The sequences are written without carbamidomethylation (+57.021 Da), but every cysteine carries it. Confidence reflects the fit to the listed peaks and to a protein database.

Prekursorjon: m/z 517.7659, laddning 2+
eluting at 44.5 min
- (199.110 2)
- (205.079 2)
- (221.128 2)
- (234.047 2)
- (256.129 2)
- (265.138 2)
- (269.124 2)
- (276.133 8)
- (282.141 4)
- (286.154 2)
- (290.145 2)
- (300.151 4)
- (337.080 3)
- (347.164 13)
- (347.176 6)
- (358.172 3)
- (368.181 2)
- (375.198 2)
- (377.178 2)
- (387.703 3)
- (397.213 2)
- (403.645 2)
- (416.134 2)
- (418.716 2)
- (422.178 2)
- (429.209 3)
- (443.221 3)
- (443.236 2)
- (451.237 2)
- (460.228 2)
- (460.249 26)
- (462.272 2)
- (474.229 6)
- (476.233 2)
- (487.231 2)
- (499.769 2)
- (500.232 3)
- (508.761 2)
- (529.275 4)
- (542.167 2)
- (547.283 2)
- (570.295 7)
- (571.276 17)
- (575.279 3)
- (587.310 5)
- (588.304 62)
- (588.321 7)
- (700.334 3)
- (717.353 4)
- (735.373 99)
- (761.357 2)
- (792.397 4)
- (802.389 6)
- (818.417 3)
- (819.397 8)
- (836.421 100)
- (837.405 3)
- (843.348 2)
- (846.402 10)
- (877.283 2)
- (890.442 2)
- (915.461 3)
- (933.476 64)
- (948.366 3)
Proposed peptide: TPTFQLGDR, very strong, 99%
Calculated monoisotopic mass: 1033.5193 Da; Error: -1.9 ppm; Explained intensity: 79%; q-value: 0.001; Protein: Zona pellucida sperm-binding protein 3 (ZP3, P48830); Taxon: Bos taurus; Observed mass: 1033.517 Da; Cleavage: one end was not made by the enzyme; Order taken from the database: D8-R9
Assigned peaks: 290.145 = y2, 347.164 = y3, 460.249 = y4, 588.304 = y5, 735.373 = y6, 836.421 = y7, 418.716 = y7++, 933.476 = y8, 199.110 = b2, 300.151 = b3, 575.279 = b5, 443.221 = y4-NH3, 570.295 = y5-H2O, 571.276 = y5-NH3, 717.353 = y6-H2O, 818.417 = y7-H2O, 819.397 = y7-NH3, 915.461 = y8-H2O, 282.141 = b3-H2O, 429.209 = b4-H2O, 547.283 = a5, 508.761 = precursor-H2O++, 276.133 = int FQ, 377.178 = int TFQ, 474.229 = int PTFQ

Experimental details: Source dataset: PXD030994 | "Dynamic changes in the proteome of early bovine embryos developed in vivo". The sample was taken from Bos taurus. Sample conditions: strain: Holstein (donor dams); material: pooled embryos; setting: developed in vivo; time: blastocyst. Protein digestion was performed with trypsin. Data were collected on timsTOF Pro.